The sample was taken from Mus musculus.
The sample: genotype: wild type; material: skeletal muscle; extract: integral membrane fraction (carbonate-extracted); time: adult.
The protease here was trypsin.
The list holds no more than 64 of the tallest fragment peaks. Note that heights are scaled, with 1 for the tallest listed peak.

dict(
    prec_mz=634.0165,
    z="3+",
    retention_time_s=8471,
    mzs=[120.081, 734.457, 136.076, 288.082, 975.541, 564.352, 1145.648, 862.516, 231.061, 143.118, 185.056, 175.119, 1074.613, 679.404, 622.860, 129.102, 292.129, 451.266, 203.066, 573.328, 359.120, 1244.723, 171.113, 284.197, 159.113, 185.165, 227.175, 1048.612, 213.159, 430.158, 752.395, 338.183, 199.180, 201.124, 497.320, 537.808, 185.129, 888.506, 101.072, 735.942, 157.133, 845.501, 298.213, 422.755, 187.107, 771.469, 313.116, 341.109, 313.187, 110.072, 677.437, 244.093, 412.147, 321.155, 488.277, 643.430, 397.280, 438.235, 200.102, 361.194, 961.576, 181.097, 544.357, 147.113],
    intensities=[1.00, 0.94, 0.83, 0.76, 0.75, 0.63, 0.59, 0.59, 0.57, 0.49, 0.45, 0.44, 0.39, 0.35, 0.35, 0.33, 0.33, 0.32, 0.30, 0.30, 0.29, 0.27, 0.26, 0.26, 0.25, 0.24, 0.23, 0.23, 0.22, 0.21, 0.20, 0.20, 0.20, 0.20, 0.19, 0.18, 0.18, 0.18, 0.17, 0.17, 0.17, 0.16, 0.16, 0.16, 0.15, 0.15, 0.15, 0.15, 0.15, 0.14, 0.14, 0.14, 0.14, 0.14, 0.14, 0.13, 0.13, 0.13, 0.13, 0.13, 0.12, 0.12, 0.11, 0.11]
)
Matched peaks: 175.119 (y1 +R) | 544.357 (y4 +QKI) | 643.430 (y5 +V) | 888.506 (y7 +NM) | 975.541 (y8 +S) | 488.277 (y8++) | 1074.613 (y9 +V) | 537.808 (y9++) | 1145.648 (y10 +A) | 573.328 (y10++) | 1244.723 (y11 +V) | 622.860 (y11++) | 679.404 (y12++ +L) | 735.942 (y13++ +I) | 771.469 (y14++ +A) | 231.061 (b2 +DD) | 288.082 (b3 +G) | 359.120 (b4 +A) | 430.158 (b5 +A) | 341.109 (b4-H2O) | 412.147 (b5-H2O) | 203.066 (a2) | 200.102 (int GAA) | 244.093 (int DGA) | 284.197 (int LVA) | 298.213 (int AIL) | 313.187 (int GAAI) | 397.280 (int AILV) | 101.072 (immonium Q)
Call: DDGAAILVAVSNMVQKIR
Reliability: confident
Could also be: n/a
Mods: none
Chemical formula: C81H142N24O26S
Protein match: NADH-ubiquinone oxidoreductase 75 kDa subunit, mitochondrial (Ndufs1, Q91VD9)
Measured neutral mass: 1899.028 Da
Residues whose order the peaks leave open: N12-M13, Q15-I17